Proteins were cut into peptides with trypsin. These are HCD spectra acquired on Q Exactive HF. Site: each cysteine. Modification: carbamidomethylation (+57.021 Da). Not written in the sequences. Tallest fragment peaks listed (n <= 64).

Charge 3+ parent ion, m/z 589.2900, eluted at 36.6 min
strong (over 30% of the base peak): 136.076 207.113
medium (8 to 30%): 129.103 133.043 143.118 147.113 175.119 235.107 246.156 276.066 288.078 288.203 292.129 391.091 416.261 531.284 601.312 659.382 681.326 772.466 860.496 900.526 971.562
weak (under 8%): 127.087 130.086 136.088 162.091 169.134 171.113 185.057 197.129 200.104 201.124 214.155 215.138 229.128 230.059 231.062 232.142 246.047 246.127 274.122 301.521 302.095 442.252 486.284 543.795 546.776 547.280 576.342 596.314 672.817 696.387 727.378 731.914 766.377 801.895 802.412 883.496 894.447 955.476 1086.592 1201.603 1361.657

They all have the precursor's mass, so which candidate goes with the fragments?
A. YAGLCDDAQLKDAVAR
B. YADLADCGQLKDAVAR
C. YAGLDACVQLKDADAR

Answer: A
Matched b and y fragment ions: 18 for A, 10 for B and 8 for C.

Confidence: very high
Peaks accounted for:
y(1)	175.119
y(2)	246.156
y(4)	416.261
y(5)	531.284
y(6)	659.382
y(7)	772.466
y(8)	900.526
y(9)	971.562
y(9)^2	486.284
y(10)	1086.592
y(10)^2	543.795
y(11)^2	601.312
y(12)	1361.657
y(12)^2	681.326
y(14)^2	766.377
y(15)^2	801.895
b(2)	235.107
b(3)	292.129
y(2)-NH3	229.128
y(8)-NH3	883.496
y(8)-NH3^2	442.252
y(12)-NH3^2	672.817
b(3)-H2O	274.122
a(2)	207.113
internal-GL-CO	143.118
internal-GL	171.113
internal-AQ	200.104
internal-DD	231.062
internal-CD	276.066
internal-DDA	302.095
internal-CDD	391.091
immonium C(cam)	133.043
immonium Y	136.076